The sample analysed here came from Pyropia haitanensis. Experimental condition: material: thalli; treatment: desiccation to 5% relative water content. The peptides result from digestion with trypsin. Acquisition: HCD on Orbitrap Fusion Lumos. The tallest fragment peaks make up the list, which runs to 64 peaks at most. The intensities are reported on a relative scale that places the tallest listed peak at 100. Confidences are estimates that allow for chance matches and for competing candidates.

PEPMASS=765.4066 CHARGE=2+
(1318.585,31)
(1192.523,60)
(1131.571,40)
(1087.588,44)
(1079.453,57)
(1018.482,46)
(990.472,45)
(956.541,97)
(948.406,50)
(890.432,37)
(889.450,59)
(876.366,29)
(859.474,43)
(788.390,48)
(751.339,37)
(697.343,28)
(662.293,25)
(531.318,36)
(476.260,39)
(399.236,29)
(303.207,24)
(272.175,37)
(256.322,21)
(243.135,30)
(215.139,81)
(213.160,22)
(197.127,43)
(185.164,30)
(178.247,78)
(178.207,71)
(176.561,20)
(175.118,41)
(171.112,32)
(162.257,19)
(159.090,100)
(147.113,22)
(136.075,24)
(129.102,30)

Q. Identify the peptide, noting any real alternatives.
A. LVWLETPTNPTMK [firm]

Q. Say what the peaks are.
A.
| m/z | ion |
|---|---|
| 159.090 | Imm-W |
| 889.450 | y8 |
| 788.390 | y7 |
| 1018.482 | y9 |
| 1131.571 | y10 |
| 476.260 | y4 |
| 129.102 | y1-H2O |
| 185.164 | a2 |
| 399.236 | b3 |
| 147.113 | y1 |
| 213.160 | b2 |

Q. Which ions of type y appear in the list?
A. y1, y4, y7, y8, y9 and y10.

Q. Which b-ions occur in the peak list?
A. b2 and b3.

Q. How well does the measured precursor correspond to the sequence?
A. From the calculated m/z, 765.4053, an error of +1.8 ppm follows.

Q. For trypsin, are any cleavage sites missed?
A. No.